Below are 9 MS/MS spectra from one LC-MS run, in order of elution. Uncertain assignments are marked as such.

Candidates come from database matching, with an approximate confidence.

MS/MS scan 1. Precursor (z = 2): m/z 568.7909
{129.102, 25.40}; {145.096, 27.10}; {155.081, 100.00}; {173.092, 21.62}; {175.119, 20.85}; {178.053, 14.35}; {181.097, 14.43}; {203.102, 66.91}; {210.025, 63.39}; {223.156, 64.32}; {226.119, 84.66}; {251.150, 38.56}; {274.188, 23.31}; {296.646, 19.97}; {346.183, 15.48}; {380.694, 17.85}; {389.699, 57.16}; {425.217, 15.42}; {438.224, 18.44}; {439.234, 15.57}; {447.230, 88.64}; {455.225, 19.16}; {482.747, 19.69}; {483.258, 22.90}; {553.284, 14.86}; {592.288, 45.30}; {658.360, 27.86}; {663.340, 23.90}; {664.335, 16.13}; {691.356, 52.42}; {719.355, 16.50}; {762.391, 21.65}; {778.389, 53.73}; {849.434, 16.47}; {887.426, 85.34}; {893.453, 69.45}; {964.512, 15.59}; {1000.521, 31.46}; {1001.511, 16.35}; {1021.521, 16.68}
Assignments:
203.102  y2
439.234  y4
893.453  y8
447.230  y8^2+
482.747  y9^2+
173.092  b2
1021.521  b10
778.389  y7-H2O
389.699  y7-H2O^2+
438.224  y8-H2O^2+
155.081  b2-H2O
226.119  b3-H2O
145.096  a2
455.225  int PQTQ
592.288  int PQTQH
691.356  int PQTQHV
Best candidate: ATAPQTQHVSP
Confidence: high
Next best: none close

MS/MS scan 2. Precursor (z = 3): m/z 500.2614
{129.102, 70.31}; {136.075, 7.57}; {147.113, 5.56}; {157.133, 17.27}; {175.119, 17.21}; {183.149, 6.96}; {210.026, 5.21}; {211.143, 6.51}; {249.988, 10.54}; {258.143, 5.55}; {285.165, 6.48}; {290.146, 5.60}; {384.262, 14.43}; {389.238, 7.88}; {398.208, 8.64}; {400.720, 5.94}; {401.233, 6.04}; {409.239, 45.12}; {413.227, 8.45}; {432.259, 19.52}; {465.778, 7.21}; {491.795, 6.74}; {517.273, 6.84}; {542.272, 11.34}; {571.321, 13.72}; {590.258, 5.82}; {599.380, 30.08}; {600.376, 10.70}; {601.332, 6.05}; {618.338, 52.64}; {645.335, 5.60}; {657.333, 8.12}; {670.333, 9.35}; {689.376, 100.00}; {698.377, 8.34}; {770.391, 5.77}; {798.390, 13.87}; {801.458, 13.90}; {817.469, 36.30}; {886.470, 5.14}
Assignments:
147.113  y1
413.227  b3
542.272  b4
129.102  y1-H2O
Best candidate: QQRETKNSHQNK with an M+1 precursor
Confidence: very low
Next best: none close

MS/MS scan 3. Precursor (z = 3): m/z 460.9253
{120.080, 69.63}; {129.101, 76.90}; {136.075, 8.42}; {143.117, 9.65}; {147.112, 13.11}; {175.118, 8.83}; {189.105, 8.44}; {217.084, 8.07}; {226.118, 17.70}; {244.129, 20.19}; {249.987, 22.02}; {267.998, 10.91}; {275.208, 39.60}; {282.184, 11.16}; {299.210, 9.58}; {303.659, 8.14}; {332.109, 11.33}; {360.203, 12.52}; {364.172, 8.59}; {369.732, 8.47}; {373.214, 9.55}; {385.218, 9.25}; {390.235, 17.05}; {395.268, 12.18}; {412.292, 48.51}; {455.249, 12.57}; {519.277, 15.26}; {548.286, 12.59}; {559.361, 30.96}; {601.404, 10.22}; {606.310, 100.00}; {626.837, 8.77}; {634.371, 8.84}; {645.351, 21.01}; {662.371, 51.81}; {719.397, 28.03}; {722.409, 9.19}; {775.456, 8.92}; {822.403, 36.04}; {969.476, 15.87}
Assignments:
147.112  y1
275.208  y2
390.235  y3
519.277  y4
606.310  y5
303.659  y5^2+
719.397  y6
360.203  y6^2+
822.403  y7
969.476  y8
626.837  y11^2+
299.210  b3
412.292  b4
559.361  b5
662.371  b6
775.456  b7
129.101  y1-H2O
373.214  y3-NH3
282.184  b3-NH3
395.268  b4-NH3
645.351  b6-NH3
455.249  parent-NH3^3+
217.084  int SE
244.129  int DK
332.109  int SED
364.172  int LFC
120.080  imm. F
Best candidate: KAVLFCLSEDKK
Confidence: high
Next best: none close

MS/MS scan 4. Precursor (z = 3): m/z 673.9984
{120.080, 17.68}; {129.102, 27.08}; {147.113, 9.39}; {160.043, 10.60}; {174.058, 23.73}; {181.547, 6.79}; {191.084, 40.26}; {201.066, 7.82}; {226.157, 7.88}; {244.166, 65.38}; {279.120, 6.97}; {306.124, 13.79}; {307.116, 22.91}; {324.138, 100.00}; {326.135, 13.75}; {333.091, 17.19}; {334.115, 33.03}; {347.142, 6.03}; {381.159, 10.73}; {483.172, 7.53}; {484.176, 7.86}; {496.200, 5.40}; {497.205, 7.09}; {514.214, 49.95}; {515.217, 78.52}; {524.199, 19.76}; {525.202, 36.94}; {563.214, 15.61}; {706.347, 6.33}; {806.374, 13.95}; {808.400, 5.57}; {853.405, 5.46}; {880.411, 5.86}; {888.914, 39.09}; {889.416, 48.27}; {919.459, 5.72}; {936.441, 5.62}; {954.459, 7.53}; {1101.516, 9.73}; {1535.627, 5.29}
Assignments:
147.113  y1
244.166  y2
806.374  y7
919.459  y8
706.347  b6
853.405  b7
954.459  b8
1101.516  b9
888.914  b15^2+
129.102  y1-H2O
226.157  y2-H2O
936.441  b8-H2O
880.411  b15-NH3^2+
347.142  int DCK
120.080  imm. F
889.416  b15^2+ isotope
Best candidate: KIGDEYFTFITDCKDPK
Confidence: fairly high
Next best: none close

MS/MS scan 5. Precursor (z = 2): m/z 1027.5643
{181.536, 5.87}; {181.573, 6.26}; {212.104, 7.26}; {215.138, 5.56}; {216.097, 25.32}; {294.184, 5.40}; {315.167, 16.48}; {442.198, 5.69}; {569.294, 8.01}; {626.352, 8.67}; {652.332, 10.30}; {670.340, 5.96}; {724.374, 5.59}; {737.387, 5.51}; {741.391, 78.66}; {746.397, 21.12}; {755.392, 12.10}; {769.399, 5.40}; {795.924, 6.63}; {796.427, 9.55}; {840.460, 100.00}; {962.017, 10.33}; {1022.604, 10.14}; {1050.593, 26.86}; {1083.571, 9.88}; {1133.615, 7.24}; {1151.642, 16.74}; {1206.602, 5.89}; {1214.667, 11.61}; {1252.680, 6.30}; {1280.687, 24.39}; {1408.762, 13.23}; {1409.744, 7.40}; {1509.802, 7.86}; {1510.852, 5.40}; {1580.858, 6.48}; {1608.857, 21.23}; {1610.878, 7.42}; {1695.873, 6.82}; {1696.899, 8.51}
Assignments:
1214.667  y11
626.352  b6
741.391  b7
840.460  b8
1050.593  b10
1151.642  b11
1280.687  b12
1408.762  b13
1509.802  b14
755.392  b14^2+
1608.857  b15
1695.873  b16
962.017  b18^2+
724.374  b7-NH3
1133.615  b11-H2O
746.397  b14-H2O^2+
795.924  b15-H2O^2+
796.427  b15-NH3^2+
1022.604  a10
1580.858  a15
215.138  int LT
216.097  int SQ
315.167  int VSQ
569.294  int PLTEQ
670.340  int PLTEQT
Best candidate: VALRGEDVPLTEQTVSQVL
Confidence: high
Next best: none close

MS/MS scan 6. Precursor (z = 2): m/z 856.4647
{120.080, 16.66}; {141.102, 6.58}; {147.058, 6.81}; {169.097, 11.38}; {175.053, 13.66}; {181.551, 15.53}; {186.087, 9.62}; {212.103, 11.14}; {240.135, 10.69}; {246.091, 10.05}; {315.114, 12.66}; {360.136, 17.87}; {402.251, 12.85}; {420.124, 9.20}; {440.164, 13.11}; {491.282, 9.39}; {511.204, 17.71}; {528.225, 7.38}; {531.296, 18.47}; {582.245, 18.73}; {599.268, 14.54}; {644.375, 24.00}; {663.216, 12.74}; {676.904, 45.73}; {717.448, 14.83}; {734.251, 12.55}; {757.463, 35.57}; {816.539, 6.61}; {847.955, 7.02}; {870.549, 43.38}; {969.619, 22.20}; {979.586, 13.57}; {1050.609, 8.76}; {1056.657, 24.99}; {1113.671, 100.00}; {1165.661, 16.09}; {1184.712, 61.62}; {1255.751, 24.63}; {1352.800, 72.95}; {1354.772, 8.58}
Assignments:
402.251  y3
531.296  y4
644.375  y5
757.463  y6
870.549  y7
969.619  y8
1056.657  y9
1113.671  y10
1184.712  y11
1255.751  y12
1352.800  y13
676.904  y13^2+
175.053  b2
246.091  b3
360.136  b4
528.225  b6
599.268  b7
440.164  b5-NH3
511.204  b6-NH3
582.245  b7-NH3
147.058  a2
847.955  parent-NH3^2+
141.102  int PA-CO
169.097  int PA
186.087  int AN
212.103  int NP
240.135  int PAA
Best candidate: ACANPAAGSVILLENLR
Confidence: high
Next best: none close

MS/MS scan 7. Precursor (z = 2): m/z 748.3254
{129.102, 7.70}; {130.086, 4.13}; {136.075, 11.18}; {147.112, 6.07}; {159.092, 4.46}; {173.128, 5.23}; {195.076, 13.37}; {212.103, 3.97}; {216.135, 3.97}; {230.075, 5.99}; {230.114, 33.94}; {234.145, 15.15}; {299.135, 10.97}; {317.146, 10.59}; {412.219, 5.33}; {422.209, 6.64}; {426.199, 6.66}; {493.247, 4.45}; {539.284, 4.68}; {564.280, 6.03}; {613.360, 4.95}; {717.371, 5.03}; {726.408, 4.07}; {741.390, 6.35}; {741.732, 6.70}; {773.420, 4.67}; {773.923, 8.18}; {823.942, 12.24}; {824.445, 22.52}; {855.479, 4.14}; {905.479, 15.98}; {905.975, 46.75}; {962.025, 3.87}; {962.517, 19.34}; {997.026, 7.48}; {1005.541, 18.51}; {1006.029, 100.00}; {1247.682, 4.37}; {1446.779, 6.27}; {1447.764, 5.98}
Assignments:
230.075  b2
426.199  b4-H2O
539.284  b5-H2O
159.092  imm. W
Best candidate: DNLTLWTSDMQGD
Confidence: low
Next best: none close

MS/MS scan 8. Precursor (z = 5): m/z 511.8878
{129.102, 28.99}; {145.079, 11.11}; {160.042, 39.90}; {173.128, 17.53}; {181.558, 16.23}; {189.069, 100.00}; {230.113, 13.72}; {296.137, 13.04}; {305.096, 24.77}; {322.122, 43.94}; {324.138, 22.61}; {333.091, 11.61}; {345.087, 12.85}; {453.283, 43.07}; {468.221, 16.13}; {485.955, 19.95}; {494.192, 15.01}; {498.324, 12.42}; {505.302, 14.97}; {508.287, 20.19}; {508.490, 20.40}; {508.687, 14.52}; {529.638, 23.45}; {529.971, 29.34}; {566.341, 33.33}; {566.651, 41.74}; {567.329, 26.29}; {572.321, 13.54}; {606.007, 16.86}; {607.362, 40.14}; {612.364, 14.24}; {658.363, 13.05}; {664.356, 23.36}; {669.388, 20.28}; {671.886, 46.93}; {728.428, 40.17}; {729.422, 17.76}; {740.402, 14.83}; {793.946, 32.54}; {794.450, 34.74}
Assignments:
498.324  y8^2+
607.362  y10^2+
671.886  y11^2+
728.428  y12^2+
485.955  y12^3+
793.946  y13^2+
529.638  y13^3+
572.321  y14^3+
606.007  y15^3+
453.283  b5
669.388  b7
740.402  b8
794.450  b22^3+
508.287  parent-H2O^5+
508.490  parent-NH3^5+
508.687  parent-NH3^5+ isotope
529.971  y13^3+ isotope
Best candidate: AGKPVICATQMLESMIKKPRPTR
Confidence: fairly high
Next best: none close

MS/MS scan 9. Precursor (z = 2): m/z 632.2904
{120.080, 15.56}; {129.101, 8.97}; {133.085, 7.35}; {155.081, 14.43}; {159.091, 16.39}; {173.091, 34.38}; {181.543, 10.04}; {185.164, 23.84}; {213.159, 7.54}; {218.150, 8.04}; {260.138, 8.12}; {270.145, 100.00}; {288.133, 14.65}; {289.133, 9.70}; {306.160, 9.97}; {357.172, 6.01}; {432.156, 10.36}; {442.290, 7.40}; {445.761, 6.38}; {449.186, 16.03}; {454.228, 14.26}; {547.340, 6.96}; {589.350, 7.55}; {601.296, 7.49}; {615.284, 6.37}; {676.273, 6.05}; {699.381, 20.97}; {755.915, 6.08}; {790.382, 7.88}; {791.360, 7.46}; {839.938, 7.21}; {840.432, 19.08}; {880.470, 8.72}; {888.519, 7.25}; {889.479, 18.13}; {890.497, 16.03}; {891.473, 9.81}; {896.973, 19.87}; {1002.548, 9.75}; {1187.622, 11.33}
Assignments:
173.091  y2
270.145  y3
357.172  y4
454.228  y5
601.296  y6
449.186  b3
155.081  y2-H2O
306.160  a2
120.080  imm. F
159.091  imm. W
Best candidate: WFDVDFPSPGP
Confidence: high
Next best: none close

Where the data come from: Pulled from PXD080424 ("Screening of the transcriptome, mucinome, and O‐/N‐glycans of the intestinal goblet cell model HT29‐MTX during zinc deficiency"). Origin (species): Homo sapiens. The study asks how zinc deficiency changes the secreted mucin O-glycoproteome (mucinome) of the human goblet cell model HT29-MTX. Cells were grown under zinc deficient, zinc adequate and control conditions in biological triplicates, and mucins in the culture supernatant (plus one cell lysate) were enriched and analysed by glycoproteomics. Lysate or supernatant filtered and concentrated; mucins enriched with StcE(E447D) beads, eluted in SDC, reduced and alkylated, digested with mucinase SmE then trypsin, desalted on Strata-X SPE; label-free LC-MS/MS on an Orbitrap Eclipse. The enzyme used for digestion was trypsin. The peptide ions were fragmented by HCD; the mass spectrometer was Orbitrap Eclipse.